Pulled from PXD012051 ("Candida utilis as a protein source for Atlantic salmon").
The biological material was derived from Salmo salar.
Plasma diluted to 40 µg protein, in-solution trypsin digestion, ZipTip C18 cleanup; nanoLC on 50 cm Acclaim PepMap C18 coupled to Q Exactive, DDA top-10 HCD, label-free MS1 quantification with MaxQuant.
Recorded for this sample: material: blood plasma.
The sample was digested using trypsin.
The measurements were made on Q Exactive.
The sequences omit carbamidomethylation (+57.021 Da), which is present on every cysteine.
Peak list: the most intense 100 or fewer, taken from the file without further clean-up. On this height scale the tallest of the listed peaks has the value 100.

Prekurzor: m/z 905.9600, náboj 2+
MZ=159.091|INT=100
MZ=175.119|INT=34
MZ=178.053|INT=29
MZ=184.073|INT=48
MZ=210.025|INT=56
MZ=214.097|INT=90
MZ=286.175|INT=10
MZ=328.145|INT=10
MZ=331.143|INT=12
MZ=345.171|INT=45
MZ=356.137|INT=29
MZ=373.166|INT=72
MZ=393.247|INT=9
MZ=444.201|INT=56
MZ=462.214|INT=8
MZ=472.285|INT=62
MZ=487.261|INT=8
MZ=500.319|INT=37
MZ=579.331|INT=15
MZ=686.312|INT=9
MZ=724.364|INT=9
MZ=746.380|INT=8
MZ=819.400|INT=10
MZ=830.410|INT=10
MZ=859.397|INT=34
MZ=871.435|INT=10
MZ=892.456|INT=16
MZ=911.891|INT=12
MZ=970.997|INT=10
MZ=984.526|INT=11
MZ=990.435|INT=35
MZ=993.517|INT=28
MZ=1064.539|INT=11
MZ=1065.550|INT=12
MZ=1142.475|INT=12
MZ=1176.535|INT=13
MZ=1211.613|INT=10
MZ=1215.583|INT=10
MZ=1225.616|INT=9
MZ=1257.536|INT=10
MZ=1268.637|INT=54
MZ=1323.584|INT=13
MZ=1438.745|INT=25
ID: WWAVGFATNAQWFVK 99%
Modifications: none
Mass error: +3.5 ppm
Bond coverage: 9 of 14
Protein: Lipocalin (LIPO, B5XGC5)
Organism: Salmo salar
Neutral mass: 1809.905 Da
Residues whose order the peaks leave open: N9-Q11, F13-K15
Annotation: 393.247 y(3) +FVK, 579.331 y(4) +W, 892.456 y(7) +NAQ, 993.517 y(8) +T, 1064.539 y(9) +A, 1211.613 y(10) +F, 1268.637 y(11) +G, 1438.745 y(13) +AV, 373.166 b(2) +WW, 444.201 b(3) +A, 345.171 a(2), 462.214 internal QWF, 159.091 imm(W), 1065.550 y(9) isotope